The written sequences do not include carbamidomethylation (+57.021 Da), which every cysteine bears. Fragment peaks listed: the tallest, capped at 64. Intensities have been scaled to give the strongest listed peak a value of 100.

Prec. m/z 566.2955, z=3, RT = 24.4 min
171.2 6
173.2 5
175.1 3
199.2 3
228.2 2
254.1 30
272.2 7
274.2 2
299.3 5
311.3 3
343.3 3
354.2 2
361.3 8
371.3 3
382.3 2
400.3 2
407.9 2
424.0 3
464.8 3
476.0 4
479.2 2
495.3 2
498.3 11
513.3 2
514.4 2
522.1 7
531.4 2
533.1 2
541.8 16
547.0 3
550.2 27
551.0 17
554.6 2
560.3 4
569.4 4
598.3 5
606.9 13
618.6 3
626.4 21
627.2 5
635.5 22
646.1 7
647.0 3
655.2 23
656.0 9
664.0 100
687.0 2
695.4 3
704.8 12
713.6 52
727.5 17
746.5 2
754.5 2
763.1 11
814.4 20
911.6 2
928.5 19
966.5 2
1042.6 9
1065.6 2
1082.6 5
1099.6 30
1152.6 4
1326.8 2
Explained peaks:
- 175.1: y1
- 274.2: y2
- 361.3: y3
- 498.3: y4
- 569.4: y5
- 626.4: y6
- 727.5: y7
- 814.4: y8
- 407.9: y8^2
- 928.5: y9
- 464.8: y9^2
- 1042.6: y10
- 522.1: y10^2
- 1099.6: y11
- 550.2: y11^2
- 606.9: y12^2
- 635.5: y13^2
- 1326.8: y14
- 664.0: y14^2
- 713.6: y15^2
- 763.1: y16^2
- 173.2: b2
- 272.2: b3
- 371.3: b4
- 254.1: b3-H2O
- 704.8: y15-NH3^2 or y15-H2O^2
Assignment: ATVVGGIGNNSTGAHSVR [high, 99%]
Elemental formula: C69H117N25O25 | Theoretical neutral mass: 1695.8652 Da | Precursor error: -0.3 ppm | Neutral mass: 1695.865 Da | Order not shown by the fragments: A1-T2

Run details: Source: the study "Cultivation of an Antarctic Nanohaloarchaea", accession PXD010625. Proteolysis was carried out with trypsin. The peptides were measured on Orbitrap Fusion Lumos. Fragment masses are of low resolution, good to about 0.5 m/z.